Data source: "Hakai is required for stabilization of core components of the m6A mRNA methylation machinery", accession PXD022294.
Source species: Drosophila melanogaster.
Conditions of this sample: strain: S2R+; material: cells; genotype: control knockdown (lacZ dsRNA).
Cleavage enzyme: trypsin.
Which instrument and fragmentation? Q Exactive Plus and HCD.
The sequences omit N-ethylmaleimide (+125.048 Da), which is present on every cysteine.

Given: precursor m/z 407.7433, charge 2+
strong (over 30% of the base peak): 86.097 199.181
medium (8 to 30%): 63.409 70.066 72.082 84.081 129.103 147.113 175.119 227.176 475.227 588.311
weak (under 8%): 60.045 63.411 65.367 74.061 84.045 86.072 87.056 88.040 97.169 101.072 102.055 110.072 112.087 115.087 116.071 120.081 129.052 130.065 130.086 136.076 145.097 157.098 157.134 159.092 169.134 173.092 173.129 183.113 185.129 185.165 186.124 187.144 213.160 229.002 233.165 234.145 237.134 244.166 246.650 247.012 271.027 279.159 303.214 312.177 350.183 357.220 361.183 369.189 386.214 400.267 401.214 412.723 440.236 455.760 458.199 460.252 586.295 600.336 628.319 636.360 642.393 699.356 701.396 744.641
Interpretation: LLLNGER (strong, 95%)
Chemical formula: C35H63N11O11; Theoretical neutral mass: 813.4709 Da; Mass error: +1.5 ppm; Matched intensity: 54%; Bonds covered: 5 of 6; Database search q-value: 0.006; Source protein: Coatomer subunit beta (betaCOP, P45437); Protein positions: 46-52; Taxon: Drosophila melanogaster; Observed mass: 813.472 Da
Peak assignments: y1 175.12, y3 361.18, y4 475.23, y5 588.31, y6 701.40, b2 227.18, y4-NH3 458.20, a2 199.18, imm(E-H2O) 84.05, imm(L/I) 86.10, imm(N) 87.06, imm(E) 102.06, imm(R-NH3) 112.09